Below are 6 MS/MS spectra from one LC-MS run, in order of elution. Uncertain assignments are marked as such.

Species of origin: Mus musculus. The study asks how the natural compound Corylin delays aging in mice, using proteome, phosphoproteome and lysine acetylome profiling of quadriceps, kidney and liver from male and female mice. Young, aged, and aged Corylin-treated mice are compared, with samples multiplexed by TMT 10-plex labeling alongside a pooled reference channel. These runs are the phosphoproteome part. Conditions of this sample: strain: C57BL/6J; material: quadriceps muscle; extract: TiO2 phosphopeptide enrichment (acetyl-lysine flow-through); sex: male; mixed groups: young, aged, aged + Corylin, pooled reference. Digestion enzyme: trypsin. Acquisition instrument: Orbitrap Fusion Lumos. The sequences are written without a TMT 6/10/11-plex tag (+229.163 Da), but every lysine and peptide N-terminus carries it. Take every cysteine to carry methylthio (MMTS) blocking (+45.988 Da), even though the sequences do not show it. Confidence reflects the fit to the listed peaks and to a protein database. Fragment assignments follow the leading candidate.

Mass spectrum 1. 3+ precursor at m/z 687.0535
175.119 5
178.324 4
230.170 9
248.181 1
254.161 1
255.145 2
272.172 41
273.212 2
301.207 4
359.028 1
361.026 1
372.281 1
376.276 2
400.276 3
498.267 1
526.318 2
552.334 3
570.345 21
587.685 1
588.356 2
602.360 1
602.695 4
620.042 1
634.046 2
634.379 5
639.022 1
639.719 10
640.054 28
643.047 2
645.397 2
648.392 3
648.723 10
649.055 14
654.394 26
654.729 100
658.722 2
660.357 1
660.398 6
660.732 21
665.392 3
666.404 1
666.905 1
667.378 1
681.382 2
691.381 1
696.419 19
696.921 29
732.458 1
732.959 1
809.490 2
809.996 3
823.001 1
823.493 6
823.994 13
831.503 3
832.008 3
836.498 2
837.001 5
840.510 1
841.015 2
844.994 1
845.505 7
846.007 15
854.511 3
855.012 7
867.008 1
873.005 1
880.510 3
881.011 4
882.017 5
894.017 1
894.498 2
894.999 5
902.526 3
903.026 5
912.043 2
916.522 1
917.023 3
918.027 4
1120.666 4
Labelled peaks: y1 +R at 175.119 | y2 +P at 272.172 | y4 +PE at 498.267 | y10++ at 696.419 | b1 +A at 301.207 | b2 +V at 400.276 | b12++ at 894.498 | y2-H2O at 254.161 | y2-NH3 at 255.145 | b4-H3PO4 at 570.345 | b10-H3PO4++ at 732.458 | b12-H3PO4++ at 845.505 | a1 at 273.212 | a2 at 372.281 | parent-H3PO4+++ at 654.394 | parent-NH3+++ at 681.382 | tag ion at 230.170 | y10++ M+1 at 696.921 | b10-H3PO4++ M+1 at 732.959
Best match: AVTS(ph)PPRVKSPEPR - moderate or AVTSPPRVKS(ph)PEPR - very low or AVT(ph)SPPRVKSPEPR - very low
Localization is not certain.

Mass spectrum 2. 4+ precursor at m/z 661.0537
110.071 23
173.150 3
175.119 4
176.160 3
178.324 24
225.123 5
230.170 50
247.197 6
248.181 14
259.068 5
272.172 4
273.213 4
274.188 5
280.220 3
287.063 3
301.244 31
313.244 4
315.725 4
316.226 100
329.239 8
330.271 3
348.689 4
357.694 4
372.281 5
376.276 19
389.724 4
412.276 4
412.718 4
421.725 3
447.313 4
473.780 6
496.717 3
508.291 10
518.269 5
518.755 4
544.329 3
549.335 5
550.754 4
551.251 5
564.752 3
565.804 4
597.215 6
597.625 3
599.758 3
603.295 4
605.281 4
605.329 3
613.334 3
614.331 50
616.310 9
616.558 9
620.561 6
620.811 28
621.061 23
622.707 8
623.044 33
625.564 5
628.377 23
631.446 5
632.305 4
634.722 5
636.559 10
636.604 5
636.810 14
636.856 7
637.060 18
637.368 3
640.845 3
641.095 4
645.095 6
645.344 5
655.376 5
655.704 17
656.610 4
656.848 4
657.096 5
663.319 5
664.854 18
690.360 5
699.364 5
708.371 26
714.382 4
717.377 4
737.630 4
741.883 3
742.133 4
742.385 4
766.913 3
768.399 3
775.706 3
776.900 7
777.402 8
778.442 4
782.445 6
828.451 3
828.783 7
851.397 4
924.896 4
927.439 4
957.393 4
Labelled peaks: y1 +K at 376.276 | y3 +VR at 631.446 | y3++ at 316.226 | y6++ +AED at 473.780 | y9++ +PDS(ph) at 663.319 | b1 +V at 329.239 | b3 +M(ox)H at 613.334 | b4 +T at 714.382 | b4++ at 357.694 | b5++ +Q at 421.725 | b7++ +CH at 564.752 | y7-H3PO4++ at 508.291 | y8-H3PO4++ at 565.804 | y9-H3PO4++ at 614.331 | y10-H3PO4++ at 664.854 | y11-H3PO4++ at 708.371 | y12-H3PO4++ at 776.900 | y13-H3PO4++ at 851.397 | b2-CH4SO at 412.276 | b3-CH4SO at 549.335 | b4-H2O++ at 348.689 | b5-CH4SO at 778.442 | b5-H2O++ at 412.718 | b6-CH4SO at 927.439 | b8-NH3++ at 599.758 | a1 at 301.244 | parent-H3PO4++++ at 636.559 | H immonium at 110.071 | tag ion at 230.170 | parent-H3PO4++++ M+1 at 636.810 | parent-H3PO4++++ M+2 at 637.060 | y12-H3PO4++ M+1 at 777.402
Best match: VM(ox)HTQCHSTPDS(ph)AEDVRK - very high

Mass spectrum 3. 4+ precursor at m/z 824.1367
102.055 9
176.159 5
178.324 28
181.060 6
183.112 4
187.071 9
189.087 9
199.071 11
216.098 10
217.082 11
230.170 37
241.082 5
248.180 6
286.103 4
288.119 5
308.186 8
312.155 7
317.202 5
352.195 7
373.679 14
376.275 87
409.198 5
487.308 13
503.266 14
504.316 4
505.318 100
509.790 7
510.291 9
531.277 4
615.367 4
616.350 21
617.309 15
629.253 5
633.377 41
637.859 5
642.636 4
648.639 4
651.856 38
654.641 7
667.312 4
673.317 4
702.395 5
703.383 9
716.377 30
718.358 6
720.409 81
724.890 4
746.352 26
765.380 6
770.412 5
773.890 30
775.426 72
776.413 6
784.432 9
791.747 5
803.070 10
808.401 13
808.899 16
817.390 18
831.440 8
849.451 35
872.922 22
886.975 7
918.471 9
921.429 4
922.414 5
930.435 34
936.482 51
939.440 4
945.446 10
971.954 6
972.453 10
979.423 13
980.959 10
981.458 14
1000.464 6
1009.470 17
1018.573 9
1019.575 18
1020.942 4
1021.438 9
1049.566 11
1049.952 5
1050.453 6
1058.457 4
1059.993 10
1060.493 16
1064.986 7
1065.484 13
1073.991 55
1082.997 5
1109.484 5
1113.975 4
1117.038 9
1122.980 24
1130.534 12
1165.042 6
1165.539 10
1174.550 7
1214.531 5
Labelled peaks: y1 +K at 376.275 | y2 +E at 505.318 | y3 +Q at 633.377 | y4 +S at 720.409 | y5 +E at 849.451 | y6 +S at 936.482 | y7 +L at 1049.566 | b1 +S at 317.202 | b3 +GE at 503.266 | b4 +N at 617.309 | b5 +E at 746.352 | b6 +A at 817.390 | b7 +Q at 945.446 | b8++ +K at 651.856 | b9++ +E at 716.377 | b10++ +D at 773.890 | b13++ +S(ph)ED at 979.423 | b15++ +TG at 1058.457 | b16++ +E at 1122.980 | y2-H2O at 487.308 | y3-H2O at 615.367 | y3-NH3 at 616.350 | y3-H2O++ at 308.186 | y4-H2O at 702.395 | y4-NH3 at 703.383 | y4-NH3++ at 352.195 | y5-H2O at 831.440 | y6-H2O at 918.471 | b10-NH3++ at 765.380 | b11-H3PO4++ at 808.401 | b12-H3PO4++ at 872.922 | b13-H3PO4++ at 930.435 | b14-H3PO4++ at 980.959 | b14-H2O++ at 1020.942 | b14-NH3++ at 1021.438 | b15-H3PO4++ at 1009.470 | b15-NH3++ at 1049.952 | b16-H3PO4++ at 1073.991 | b16-H2O++ at 1113.975 | b17-H3PO4++ at 1130.534 | b18-NH3++ at 1214.531 | a5 at 718.358 | int. GE at 187.071 | int. DT-CO at 189.087 | int. DT-H2O at 199.071 | int. SQ at 216.098 | int. DT at 217.082 | int. TGE at 288.119 | E immonium at 102.055 | tag ion at 230.170 | b11-H3PO4++ M+1 at 808.899 | b14-H3PO4++ M+1 at 981.458 | b15-NH3++ M+1 at 1050.453
Best match: SGENEAQKEDS(ph)EDTGELSESQEK - very high

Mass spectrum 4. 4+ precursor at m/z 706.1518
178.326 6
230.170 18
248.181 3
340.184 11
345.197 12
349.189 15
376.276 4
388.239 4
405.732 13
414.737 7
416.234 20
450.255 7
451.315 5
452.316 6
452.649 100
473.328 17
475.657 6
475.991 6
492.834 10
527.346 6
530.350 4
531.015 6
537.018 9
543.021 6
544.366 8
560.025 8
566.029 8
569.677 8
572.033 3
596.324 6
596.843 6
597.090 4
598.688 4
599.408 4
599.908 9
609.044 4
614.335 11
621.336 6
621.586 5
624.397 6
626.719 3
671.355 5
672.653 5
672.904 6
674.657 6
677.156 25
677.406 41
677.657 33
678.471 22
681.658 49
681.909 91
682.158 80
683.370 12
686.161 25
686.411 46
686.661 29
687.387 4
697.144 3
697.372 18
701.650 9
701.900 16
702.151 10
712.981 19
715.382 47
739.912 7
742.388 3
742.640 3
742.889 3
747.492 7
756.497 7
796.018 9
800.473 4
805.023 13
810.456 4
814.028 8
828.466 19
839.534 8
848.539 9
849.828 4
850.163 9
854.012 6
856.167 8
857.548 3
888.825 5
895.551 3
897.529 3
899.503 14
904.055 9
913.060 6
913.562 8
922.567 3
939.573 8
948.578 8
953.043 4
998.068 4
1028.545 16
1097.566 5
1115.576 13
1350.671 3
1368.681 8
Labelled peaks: y1 +K at 376.276 | y2 +P at 473.328 | y3 +A at 544.366 | y4++ +K at 451.315 | y6++ +PK at 678.471 | y6+++ at 452.649 | y9++ +PSS(ph) at 854.012 | y9+++ at 569.677 | y10++ +S at 897.529 | y10+++ at 598.688 | b1 +D at 345.197 | b2 +A at 416.234 | b4 +PT at 614.335 | b5 +T at 715.382 | b6 +L at 828.466 | b7 +A at 899.503 | b8 +E at 1028.545 | b9 +S at 1115.576 | y7-H3PO4++ at 712.981 | y8-H3PO4++ at 756.497 | y9-H3PO4++ at 805.023 | y10-H3PO4++ at 848.539 | y11-H3PO4++ at 913.060 | y11-H2O++ at 953.043 | y12-H3PO4++ at 948.578 | b4-H2O at 596.324 | b5-H2O at 697.372 | b6-H2O at 810.456 | b9-H2O at 1097.566 | b12-H3PO4 at 1368.681 | a2 at 388.239 | a5 at 687.387 | a6 at 800.473 | parent-H3PO4++++ at 681.658 | parent-H2O++++ at 701.650 | parent-NH3++++ at 701.900 | tag ion at 230.170 | parent-H3PO4++++ M+1 at 681.909 | parent-H3PO4++++ M+2 at 682.158 | parent-NH3++++ M+1 at 702.151 | y11-H3PO4++ M+1 at 913.562
Best match: DAPTTLAESPSS(ph)PKKAPK - very high

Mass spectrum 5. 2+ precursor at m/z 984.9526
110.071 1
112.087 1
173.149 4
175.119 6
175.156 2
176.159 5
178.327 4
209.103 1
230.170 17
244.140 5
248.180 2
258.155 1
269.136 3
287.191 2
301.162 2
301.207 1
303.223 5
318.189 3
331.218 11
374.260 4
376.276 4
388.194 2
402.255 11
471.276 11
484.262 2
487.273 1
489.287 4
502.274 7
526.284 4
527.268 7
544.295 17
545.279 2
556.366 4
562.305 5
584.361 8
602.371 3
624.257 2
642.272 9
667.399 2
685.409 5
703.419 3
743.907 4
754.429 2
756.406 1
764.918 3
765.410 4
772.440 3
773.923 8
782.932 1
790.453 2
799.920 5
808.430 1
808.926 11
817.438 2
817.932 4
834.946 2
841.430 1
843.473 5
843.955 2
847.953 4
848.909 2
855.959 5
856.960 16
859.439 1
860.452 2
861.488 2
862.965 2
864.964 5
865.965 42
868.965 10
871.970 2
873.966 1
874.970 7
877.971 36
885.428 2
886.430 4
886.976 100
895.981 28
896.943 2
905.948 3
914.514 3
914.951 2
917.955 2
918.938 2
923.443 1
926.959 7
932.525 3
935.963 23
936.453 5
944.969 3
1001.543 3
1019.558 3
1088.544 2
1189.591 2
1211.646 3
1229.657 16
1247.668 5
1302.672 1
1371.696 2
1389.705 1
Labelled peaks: y1 +R at 175.119 | y5 at 642.272 | b1 +T at 331.218 | b2 +A at 402.255 | b3 +S at 489.287 | b4 +L at 602.371 | b5 +T at 703.419 | b6 +S at 790.453 | b7 +A at 861.488 | b8 +A at 932.525 | y2-H3PO4 at 244.140 | y4-H3PO4 at 487.273 | y5-H3PO4 at 544.295 | y5-H2O at 624.257 | b3-H2O at 471.276 | b4-H2O at 584.361 | b5-H2O at 685.409 | b6-H2O at 772.440 | b7-H2O at 843.473 | b8-H2O at 914.514 | b9-H3PO4 at 1001.543 | b11-H3PO4 at 1229.657 | b14-H3PO4++ at 765.410 | b15-H3PO4++ at 848.909 | a1 at 303.223 | a2 at 374.260 | parent-H3PO4++ at 935.963 | int. GSR at 301.162 | R-NH3 immonium at 112.087 | tag ion at 230.170
Best match: TASLTSAAS(ph)IDGSRS(ph)R - high

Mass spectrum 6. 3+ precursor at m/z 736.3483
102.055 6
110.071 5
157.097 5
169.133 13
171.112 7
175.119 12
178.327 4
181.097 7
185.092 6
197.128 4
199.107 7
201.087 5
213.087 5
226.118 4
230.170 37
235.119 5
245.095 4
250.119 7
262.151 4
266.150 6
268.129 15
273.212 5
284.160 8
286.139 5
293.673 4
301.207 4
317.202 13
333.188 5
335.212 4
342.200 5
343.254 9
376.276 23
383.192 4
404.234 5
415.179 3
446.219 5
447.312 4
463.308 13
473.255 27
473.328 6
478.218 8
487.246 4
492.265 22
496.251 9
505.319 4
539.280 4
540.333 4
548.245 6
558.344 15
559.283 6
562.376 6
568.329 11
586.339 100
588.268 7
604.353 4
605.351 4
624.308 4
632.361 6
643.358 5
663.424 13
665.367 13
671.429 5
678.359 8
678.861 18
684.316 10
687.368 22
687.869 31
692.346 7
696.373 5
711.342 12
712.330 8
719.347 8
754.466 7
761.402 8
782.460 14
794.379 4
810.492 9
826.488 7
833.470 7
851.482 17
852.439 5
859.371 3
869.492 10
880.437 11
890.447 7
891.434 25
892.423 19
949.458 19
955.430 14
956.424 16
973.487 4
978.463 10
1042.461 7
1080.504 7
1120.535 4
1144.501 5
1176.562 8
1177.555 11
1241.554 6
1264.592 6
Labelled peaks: y1 +R at 175.119 | y2 +S at 262.151 | y3 +A at 333.188 | y4 +Y at 496.251 | y5 +Q at 624.308 | y6 +S at 711.342 | y8 +PM(ox) at 955.430 | y8++ at 478.218 | y9 +S at 1042.461 | b1 +S at 317.202 | b2 +S at 404.234 | b4 +S(ph)L at 684.316 | b6 +PV at 880.437 | y7-CH4SO at 794.379 | y8-CH4SO at 891.434 | y8-CH4SO++ at 446.219 | y9-CH4SO at 978.463 | y11-CH4SO at 1176.562 | b3-H3PO4 at 473.255 | b4-H3PO4 at 586.339 | b6-H3PO4 at 782.460 | b7-H3PO4 at 869.492 | b7-H2O at 949.458 | a6 at 852.439 | int. PVS-H2O at 266.150 | int. SPT-H2O at 268.129 | int. PVS at 284.160 | int. SPT at 286.139 | int. PTSP at 383.192 | tag ion at 230.170 | y11-CH4SO M+1 at 1177.555
Best match: SSS(ph)LPVSPTSPM(ox)SQYASR - high